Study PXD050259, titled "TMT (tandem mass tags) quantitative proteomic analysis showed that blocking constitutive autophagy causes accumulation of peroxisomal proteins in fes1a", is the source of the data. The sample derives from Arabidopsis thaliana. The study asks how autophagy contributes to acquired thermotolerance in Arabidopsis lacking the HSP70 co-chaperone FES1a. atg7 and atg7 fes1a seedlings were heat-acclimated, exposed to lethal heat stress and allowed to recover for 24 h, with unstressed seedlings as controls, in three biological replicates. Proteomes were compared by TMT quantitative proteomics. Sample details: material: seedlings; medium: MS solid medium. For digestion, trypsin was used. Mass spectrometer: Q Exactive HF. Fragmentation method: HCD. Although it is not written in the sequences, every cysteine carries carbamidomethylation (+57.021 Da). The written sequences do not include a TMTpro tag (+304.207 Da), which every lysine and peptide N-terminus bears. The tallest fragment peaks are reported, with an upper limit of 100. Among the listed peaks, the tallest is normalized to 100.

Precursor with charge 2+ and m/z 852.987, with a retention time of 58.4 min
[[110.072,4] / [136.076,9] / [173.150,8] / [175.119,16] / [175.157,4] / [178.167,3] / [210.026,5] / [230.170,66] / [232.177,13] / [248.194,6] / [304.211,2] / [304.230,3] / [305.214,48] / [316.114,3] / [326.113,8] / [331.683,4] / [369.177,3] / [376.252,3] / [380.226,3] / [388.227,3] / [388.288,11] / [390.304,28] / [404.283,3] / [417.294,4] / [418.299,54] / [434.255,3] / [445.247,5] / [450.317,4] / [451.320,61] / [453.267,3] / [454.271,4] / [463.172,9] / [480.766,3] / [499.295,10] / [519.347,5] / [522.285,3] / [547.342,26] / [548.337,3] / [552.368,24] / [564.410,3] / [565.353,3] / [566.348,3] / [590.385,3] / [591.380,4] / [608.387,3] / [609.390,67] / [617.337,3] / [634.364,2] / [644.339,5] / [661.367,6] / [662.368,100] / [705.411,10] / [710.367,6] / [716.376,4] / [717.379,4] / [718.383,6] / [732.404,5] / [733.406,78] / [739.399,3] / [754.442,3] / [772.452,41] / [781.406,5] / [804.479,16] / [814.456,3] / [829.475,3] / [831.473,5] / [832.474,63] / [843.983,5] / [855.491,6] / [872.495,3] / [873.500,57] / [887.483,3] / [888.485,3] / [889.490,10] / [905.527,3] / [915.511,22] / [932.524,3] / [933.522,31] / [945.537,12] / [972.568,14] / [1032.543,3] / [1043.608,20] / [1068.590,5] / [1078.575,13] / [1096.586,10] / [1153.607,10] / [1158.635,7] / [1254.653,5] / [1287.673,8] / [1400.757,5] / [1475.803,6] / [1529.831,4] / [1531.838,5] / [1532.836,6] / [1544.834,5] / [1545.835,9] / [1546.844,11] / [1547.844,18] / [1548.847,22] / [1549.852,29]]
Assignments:
136.08,immonium Y
305.21,whole tag
316.11,internal EDA
390.30,a_1
418.30,b_1
451.32,y_1
519.35,a_2
547.34,b_2
552.37,y_2
591.38,y_3-H2O
609.39,y_3
644.34,y_9^2
662.37,b_3
705.41,a_4
733.41,b_4
754.44,y_4-H2O
772.45,y_4
804.48,a_5
814.46,b_5-H2O
832.47,b_5
843.98,parent-H2O^2
855.49,y_5-H2O
873.50,y_5
905.53,a_6
915.51,b_6-H2O
933.52,b_6
972.57,y_6
1043.61,y_7
1068.59,a_7
1078.58,b_7-H2O
1096.59,b_7
1153.61,b_8
1158.64,y_8
1254.65,b_9
1287.67,y_9
Match: LEDAVTYGTK
ID confidence: 0.99
Not ruled out: none
Formula: C64[13C]14H127N13[15N]4O24
Matched intensity: 66%
Measured neutral mass: 1703.959 Da